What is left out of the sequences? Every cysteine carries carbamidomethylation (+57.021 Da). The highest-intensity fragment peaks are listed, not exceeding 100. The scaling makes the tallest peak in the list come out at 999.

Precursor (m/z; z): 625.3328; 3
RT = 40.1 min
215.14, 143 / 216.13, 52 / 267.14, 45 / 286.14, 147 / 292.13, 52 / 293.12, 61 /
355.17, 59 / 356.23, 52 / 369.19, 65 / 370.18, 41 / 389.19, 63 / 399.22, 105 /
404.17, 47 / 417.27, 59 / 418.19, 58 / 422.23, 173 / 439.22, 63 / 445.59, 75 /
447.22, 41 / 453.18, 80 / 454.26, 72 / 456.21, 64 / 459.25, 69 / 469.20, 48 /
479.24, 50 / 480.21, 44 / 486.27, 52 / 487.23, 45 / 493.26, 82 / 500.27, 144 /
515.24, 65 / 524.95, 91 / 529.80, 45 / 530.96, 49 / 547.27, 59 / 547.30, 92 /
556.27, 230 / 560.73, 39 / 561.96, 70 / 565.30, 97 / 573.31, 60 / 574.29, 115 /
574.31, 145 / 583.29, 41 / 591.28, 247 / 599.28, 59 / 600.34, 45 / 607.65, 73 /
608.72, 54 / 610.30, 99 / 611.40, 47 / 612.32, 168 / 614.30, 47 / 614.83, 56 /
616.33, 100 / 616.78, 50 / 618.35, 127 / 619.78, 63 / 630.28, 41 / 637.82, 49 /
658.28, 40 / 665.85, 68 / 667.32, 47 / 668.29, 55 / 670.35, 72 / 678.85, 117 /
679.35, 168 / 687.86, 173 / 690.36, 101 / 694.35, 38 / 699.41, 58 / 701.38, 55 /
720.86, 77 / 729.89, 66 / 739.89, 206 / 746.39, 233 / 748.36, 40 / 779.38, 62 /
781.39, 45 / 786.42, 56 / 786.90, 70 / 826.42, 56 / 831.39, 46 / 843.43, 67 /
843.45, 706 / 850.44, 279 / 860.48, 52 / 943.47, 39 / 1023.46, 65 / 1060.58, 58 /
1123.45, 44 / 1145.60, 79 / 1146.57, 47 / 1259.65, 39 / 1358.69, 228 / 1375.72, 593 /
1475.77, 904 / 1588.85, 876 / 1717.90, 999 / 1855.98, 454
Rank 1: GVELTQTSSKPGAAMQIR
Probability: 0.99
Modified residues: none; Elemental formula: C78H136N24O27S; Calculated monoisotopic mass: 1872.9727 Da; Protein match: TonB-linked outer membrane protein, SusC/RagA family (SAMN05444388_11739, A0A1M5VFT2); Measured neutral mass: 1872.977 Da; Order taken from the database: G1-V2, Q6-T7, G12-A13, M15-I17
Identified fragments:
mz,ion
1717.90,y16
1475.77,y14
1588.85,y15
843.45,y8
850.44,b17^2+
746.39,y7
422.23,y8^2+
687.86,y13^2+
679.35,y13-NH3^2+
286.14,b3
500.27,b5
215.14,internal LT
618.35,y5
678.85,y13-H2O^2+
399.22,b4
547.30,y4
1145.60,y11
720.86,b15-H2O^2+
573.31,y11^2+
418.19,internal TQTS
614.83,y12-H2O^2+
786.42,y15-NH3^2+
826.42,y8-NH3
486.27,y9^2+
529.80,y10^2+

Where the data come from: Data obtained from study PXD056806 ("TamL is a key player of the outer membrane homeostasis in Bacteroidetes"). The sample analysed here came from Flavobacterium johnsoniae. Sample details: medium: CYE medium. The protein sample was treated with trypsin for digestion. Note that the instrument was timsTOF Pro.